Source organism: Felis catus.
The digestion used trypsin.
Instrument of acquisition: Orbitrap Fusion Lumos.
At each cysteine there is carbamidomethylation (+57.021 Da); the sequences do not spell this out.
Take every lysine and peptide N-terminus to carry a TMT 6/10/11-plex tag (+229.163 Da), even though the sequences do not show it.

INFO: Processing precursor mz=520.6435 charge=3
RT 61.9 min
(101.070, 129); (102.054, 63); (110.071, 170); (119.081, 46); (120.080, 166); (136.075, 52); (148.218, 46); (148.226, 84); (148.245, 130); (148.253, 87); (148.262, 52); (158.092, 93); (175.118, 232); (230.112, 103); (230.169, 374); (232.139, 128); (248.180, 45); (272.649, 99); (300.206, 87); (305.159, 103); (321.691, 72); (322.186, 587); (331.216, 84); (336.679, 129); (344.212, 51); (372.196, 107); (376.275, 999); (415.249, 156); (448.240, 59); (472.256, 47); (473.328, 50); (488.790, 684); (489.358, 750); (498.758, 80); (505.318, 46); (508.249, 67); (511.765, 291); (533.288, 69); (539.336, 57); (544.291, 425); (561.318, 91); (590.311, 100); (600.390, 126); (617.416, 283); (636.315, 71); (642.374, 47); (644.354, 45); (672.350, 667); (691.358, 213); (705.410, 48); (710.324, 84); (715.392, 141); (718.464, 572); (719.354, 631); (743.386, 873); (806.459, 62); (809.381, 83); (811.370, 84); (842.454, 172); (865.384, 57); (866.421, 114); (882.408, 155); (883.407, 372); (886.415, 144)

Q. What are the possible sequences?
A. NAEQAVTQLK
Reliability: 0.99

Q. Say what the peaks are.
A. y1 at 376.275 | y2 at 489.358 | y3 at 617.416 | y4 at 718.464 | b1 at 344.212 | b2 at 415.249 | b3 at 544.291 | b4 at 672.350 | b5 at 743.386 | b6 at 842.454 | y3-17 at 600.390 | a4 at 644.354 | a5 at 715.392 | internal TQ at 230.112 | immonium Q at 101.070 | immonium E at 102.054 | intact tag at 230.169